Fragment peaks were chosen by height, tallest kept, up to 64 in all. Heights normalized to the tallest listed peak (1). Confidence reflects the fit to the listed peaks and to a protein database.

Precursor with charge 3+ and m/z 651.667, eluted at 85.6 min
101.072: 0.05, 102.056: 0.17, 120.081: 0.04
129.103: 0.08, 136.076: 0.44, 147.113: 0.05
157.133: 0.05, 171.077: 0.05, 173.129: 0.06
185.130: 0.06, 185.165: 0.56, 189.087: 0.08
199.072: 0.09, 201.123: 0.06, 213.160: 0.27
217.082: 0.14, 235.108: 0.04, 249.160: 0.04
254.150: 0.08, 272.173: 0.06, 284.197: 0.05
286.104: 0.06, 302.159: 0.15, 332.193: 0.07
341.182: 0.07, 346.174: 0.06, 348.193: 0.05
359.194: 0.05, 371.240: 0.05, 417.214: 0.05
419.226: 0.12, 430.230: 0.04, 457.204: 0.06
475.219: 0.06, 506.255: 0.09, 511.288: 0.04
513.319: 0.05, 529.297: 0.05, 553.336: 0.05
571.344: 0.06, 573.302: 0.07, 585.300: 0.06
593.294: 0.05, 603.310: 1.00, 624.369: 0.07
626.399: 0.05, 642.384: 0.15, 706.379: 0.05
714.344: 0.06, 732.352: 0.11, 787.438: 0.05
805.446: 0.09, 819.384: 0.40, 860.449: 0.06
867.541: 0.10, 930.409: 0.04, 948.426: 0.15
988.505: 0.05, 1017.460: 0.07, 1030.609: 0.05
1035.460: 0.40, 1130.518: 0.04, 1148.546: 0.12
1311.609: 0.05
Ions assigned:
  147.113 y1
  332.193 y3
  419.226 y4
  506.255 y5
  603.310 y6
  302.159 y6²⁺
  732.352 y7
  819.384 y8
  948.426 y9
  1035.460 y10
  1148.546 y11
  1311.609 y12
  213.160 b2
  284.197 b3
  571.344 b6
  642.384 b7
  805.446 b8
  129.103 y1-H2O
  585.300 y6-H2O
  714.344 y7-H2O
  930.409 y9-H2O
  553.336 b6-H2O
  624.369 b7-H2O
  787.438 b8-H2O
  185.165 a2
  157.133 int(LA-CO)
  173.129 int(SL-CO)
  185.130 int(LA)
  189.087 int(SE-CO)
  199.072 int(SE-H2O)
  201.123 int(SL)
  217.082 int(SE)
  235.108 int(AY)
  348.193 int(LAY)
  359.194 int(ASSL)
  457.204 int(PSSGQ)
  101.072 immonium Q
  102.056 immonium E
  136.076 immonium Y
Candidate: LVASSLAYLSESEPSSGQK (99%)
Theoretical neutral mass: 1951.9739 Da | Matched intensity: 81% | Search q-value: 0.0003 | Order not fixed by the main ion series: L1-V2, S4-L6, G17-Q18
Probable second peptide in the scan: EESPLLIGQQSTVSDVPR [z=3] - y2 272.173, y3 371.240, y5 573.302, y8 860.449, y9 988.505

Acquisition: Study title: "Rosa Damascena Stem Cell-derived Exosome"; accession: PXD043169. The sample originates from Rosa x damascena. Sample details: material: stem cell-derived exosome; extract: SDS-PAGE in-gel tryptic digest. The proteins were cleaved with trypsin. The mass spectrometer was Q Exactive.